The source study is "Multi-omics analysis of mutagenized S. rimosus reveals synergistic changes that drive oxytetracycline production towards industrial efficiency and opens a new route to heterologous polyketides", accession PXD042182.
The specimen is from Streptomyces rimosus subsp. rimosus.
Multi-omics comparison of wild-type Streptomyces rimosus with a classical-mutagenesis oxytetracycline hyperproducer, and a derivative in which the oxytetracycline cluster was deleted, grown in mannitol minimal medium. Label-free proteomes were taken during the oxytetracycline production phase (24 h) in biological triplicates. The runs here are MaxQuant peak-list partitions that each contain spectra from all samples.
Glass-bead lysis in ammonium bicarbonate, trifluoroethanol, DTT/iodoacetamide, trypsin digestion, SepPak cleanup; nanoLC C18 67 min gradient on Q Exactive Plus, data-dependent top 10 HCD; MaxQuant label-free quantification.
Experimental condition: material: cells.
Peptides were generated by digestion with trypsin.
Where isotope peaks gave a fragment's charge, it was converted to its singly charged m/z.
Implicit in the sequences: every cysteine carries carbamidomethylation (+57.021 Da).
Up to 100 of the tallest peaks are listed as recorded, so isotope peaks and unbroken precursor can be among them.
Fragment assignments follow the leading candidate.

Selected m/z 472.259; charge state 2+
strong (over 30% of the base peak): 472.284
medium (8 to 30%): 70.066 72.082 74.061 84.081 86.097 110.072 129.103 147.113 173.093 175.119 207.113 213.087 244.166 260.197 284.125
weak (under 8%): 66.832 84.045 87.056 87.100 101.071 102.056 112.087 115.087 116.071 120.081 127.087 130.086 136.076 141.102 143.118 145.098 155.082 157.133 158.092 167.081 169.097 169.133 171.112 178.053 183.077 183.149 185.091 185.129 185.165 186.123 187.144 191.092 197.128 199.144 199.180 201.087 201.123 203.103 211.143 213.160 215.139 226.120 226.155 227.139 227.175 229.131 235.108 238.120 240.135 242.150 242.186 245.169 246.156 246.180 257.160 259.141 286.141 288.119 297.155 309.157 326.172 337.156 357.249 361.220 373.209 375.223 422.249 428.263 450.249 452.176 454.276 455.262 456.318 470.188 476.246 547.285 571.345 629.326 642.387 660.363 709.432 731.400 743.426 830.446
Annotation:
147.11 → y1 +K
244.17 → y2 +P
357.25 → y3 +L
456.32 → y4 +V
571.35 → y5 +D
642.39 → y6 +A
743.43 → y7 +T
201.09 → b2 +EA
129.10 → y1-H2O
130.09 → y1-NH3
226.16 → y2-H2O
227.14 → y2-NH3
183.08 → b2-H2O
284.13 → b3-H2O
470.19 → b5-H2O
102.06 → a1
173.09 → a2
286.14 → int(ADV)
288.12 → int(TAD)
70.07 → immonium P
72.08 → immonium V
74.06 → immonium T
84.05 → immonium E-H2O
84.08 → immonium K-NH3
86.10 → immonium L/I
87.10 → immonium L/I 13C
245.17 → y2 13C
Ranking:
1) EATADVLPK (firm, 99%)
PTMs: none | Calculated monoisotopic mass: 942.5022 Da | Bond coverage: 7 of 8 | Source protein: asparagine synthase (glutamine-hydrolyzing) (asnO5, A0ABY3ZD70) | Protein's organism: Streptomyces rimosus | Neutral mass: 942.503 Da | Residues whose order the peaks leave open: E1-A2